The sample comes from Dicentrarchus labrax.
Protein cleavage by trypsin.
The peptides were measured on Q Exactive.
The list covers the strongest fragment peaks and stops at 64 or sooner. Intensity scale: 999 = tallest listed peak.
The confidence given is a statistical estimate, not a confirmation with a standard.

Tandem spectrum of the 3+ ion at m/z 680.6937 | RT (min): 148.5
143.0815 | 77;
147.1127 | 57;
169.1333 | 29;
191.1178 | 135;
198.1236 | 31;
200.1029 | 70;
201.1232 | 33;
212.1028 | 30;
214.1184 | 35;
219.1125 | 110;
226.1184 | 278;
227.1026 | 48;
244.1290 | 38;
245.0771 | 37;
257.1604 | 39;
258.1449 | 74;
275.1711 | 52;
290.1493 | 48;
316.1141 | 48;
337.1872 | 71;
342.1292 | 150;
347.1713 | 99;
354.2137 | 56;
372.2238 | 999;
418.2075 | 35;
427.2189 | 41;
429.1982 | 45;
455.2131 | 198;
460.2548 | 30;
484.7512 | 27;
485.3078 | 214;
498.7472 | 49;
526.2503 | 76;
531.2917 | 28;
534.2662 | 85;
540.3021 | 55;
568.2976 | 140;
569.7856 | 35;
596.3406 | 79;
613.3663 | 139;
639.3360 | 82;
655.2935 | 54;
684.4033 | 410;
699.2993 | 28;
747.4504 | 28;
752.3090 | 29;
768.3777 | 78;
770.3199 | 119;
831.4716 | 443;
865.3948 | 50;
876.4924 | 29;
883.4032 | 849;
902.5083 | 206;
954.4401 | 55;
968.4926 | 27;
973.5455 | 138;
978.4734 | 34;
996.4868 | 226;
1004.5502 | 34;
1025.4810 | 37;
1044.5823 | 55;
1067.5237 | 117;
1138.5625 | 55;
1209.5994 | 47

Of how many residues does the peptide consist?
19 residues in total.

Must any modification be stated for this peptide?
Modifications to report: none.

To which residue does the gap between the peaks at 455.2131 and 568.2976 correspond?
The peaks are 113.0845 apart, matching leucine or isoleucine (L/I) with residue mass 113.0841.

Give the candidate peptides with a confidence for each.
LPEDIAEDIAAAFAQLPQK (near certain, 98%)

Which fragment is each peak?
int AA: 143.0815
y1: 147.1127
int AF-CO: 191.1178
int PQ-CO: 198.1236
int AQ: 200.1029
int AAA: 214.1184
int AF: 219.1125
int PQ: 226.1184
int PE: 227.1026
int ED: 245.0771
y2-H2O: 257.1604
y2-NH3: 258.1449
y2: 275.1711
int AAF: 290.1493
int AED: 316.1141
int PED: 342.1292
int FAQ: 347.1713
y3-H2O: 354.2137
y3: 372.2238
int AFAQ: 418.2075
a4: 427.2189
int EDIA: 429.1982
b4: 455.2131
int FAQL: 460.2548
y4: 485.3078
int PEDIA: 526.2503
a5: 540.3021
b5: 568.2976
y5-NH3: 596.3406
y5: 613.3663
b6: 639.3360
int PEDIAE: 655.2935
y6: 684.4033
b7: 768.3777
y7: 831.4716
b8-H2O: 865.3948
b8: 883.4032
y8: 902.5083
a9: 968.4926
y9: 973.5455
b9-H2O: 978.4734
b9: 996.4868
y10: 1044.5823
b10: 1067.5237
b11: 1138.5625
b12: 1209.5994

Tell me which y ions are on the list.
y1, y2, y3, y4, y5, y6, y7, y8, y9 and y10.

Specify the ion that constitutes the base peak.
Peak at m/z 372.2238, assigned y3: the last 3 residues (PQK), charge 1+.

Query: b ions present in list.
b4, b5, b6, b7, b8, b9, b10, b11 and b12.